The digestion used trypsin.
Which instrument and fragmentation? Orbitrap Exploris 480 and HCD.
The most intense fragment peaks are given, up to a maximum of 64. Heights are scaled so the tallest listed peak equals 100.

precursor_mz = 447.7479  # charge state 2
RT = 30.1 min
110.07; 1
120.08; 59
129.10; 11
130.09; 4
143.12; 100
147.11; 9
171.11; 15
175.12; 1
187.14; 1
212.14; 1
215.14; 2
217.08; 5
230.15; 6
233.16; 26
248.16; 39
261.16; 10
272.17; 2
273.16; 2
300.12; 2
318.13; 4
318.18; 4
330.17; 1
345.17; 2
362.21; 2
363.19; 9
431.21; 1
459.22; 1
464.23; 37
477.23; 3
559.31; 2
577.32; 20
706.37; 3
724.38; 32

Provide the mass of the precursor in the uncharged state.
893.481 Da, found by subtracting 1.00728 from the m/z and multiplying the difference by 2.

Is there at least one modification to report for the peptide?
Nope.

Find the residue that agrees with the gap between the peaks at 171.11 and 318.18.
Peak-to-peak difference 147.07; matches phenylalanine (F), residue mass 147.07.

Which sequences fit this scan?
#1 GIFITDTK (0.99)

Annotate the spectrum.
a2: 143.12
imm. F: 120.08
y2: 248.16
y4: 464.23
y6: 724.38
IF-CO internal: 233.16
y5: 577.32
b2: 171.11
y1-H2O: 129.10
IF internal: 261.16
y3: 363.19
y1: 147.11
y2-H2O: 230.15
TD internal: 217.08
TDT internal: 318.13
b3: 318.18
y1-NH3: 130.09
y6-H2O: 706.37
FITD internal: 477.23
y5-H2O: 559.31
IT internal: 215.14
y3-H2O: 345.17
FIT internal: 362.21
TDT-H2O internal: 300.12
IT-CO internal: 187.14
ITD internal: 330.17
ITDT internal: 431.21